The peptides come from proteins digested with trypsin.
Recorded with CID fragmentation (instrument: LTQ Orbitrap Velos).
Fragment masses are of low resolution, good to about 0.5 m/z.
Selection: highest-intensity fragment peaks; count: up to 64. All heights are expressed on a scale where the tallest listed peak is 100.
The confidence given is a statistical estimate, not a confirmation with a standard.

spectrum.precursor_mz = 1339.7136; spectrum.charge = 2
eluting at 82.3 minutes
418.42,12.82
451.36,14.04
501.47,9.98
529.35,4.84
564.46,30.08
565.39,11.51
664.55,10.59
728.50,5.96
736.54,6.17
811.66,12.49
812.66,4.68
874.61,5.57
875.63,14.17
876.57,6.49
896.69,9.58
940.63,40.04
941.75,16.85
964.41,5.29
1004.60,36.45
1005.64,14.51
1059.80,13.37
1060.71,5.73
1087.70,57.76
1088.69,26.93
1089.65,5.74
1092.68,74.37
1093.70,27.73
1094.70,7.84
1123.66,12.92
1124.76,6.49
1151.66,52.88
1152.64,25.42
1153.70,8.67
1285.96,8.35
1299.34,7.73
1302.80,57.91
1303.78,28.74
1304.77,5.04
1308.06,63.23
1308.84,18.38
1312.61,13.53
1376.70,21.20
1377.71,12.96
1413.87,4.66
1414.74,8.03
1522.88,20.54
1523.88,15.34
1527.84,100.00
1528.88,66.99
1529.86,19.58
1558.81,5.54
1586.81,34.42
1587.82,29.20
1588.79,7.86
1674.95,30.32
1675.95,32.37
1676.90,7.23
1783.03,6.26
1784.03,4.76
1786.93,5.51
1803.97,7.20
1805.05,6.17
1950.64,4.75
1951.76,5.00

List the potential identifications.
[+304.2054]-LM[+15.9949]YFEFPQPLPVC[+57.0215]GDIK[+304.2054]
Match confidence: 0.99
Other contenders: nothing close

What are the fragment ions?
| m/z | ion |
|---|---|
| 418.42 | b1+ |
| 451.36 | y1+ |
| 564.46 | y2+ |
| 565.39 | b2+ |
| 728.50 | b3+ |
| 736.54 | y4+ |
| 875.63 | b4+ |
| 876.57 | b4+ iso1 |
| 896.69 | y5+ |
| 1004.60 | b5+ |
| 1005.64 | b5+ iso1 |
| 1092.68 | y7+ |
| 1093.70 | y7+ iso1 |
| 1123.66 | a6+ |
| 1151.66 | b6+ |
| 1152.64 | b6+ iso1 |
| 1302.80 | y9+ |
| 1303.78 | y9+ iso1 |
| 1376.70 | b8+ |
| 1377.71 | b8+ iso1 |
| 1413.87 | y10-NH3+ |
| 1527.84 | y11+ |
| 1528.88 | y11+ iso1 |
| 1558.81 | a10+ |
| 1586.81 | b10+ |
| 1587.82 | b10+ iso1 |
| 1674.95 | y12+ |
| 1675.95 | y12+ iso1 |
| 1783.03 | b12+ |
| 1784.03 | b12+ iso1 |
| 1786.93 | y13-NH3+ |
| 1803.97 | y13+ |
| 1805.05 | y13+ iso1 |